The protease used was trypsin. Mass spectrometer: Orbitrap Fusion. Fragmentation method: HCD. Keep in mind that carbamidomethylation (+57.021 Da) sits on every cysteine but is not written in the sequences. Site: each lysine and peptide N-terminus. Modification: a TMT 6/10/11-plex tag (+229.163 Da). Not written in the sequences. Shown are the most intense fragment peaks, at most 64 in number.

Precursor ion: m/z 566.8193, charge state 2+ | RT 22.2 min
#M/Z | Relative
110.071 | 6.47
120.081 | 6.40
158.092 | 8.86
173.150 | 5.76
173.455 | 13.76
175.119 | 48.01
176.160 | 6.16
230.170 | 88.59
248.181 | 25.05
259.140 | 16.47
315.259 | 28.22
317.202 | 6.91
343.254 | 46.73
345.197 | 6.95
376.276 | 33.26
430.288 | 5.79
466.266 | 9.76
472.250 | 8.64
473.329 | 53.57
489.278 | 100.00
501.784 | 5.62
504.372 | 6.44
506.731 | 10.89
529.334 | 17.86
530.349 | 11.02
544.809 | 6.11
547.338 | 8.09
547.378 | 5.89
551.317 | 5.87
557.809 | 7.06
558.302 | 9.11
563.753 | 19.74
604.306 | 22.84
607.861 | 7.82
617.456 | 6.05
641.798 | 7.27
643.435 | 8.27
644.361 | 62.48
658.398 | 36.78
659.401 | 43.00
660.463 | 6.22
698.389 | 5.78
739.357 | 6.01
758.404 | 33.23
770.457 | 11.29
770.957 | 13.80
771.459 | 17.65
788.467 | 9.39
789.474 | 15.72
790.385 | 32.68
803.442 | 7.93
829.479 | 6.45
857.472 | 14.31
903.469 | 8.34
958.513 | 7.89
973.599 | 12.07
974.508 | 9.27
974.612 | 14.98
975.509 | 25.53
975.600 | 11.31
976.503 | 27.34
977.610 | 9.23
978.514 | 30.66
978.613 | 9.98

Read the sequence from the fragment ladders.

Precursor at m/z 566.8193 and 2+, hence neutral mass 1131.624 Da.

From the C-terminus, the y series, with water plus one proton (19.018) as its origin:
y1 175.119: +156.101 = R
y ion 489.278: +314.159 = a gap that this step does not resolve
y ion 604.306: +115.028 = tentatively D
y ion 790.385: +186.079 = W
What is left from the last y ion to MH+: 342.25 = L/I with the terminal +229.16

From a start of one proton (1.007), the b ions read from the N-terminal end:
b1 343.254: +342.247 = L/I with the terminal +229.16
b2 529.334: +186.080 = W
b3 644.361: +115.027 = tentatively D
b4 758.404: +114.043 = N
b5 857.472: +99.068 = V
b6 958.513: +101.041 = T
Going from the last b ion to the whole peptide (MH+ minus water): 156.11 = R

From these steps alone: LW[gap 115.027]NVTR. L is written for L/I.

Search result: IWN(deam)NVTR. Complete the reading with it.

Gap 115.027 -> N(deam) (115.027)
Calculated mass 1131.624 Da; observed 1131.624 Da.

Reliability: 0.99
Fragment annotation: {"y_1-NH3": 158.092, "y_1": 175.119, "tag ion": 230.170, "y_2-NH3": 259.140, "a_1": 315.259, "b_1": 343.254, "y_4-NH3": 472.250, "y_4": 489.278, "b_2": 529.334, "precursor-H2O++": 557.809, "precursor-NH3++": 558.302, "y_5": 604.306, "b_3": 644.361, "b_4": 758.404, "y_6": 790.385, "a_5": 829.479, "b_5": 857.472, "b_6": 958.513}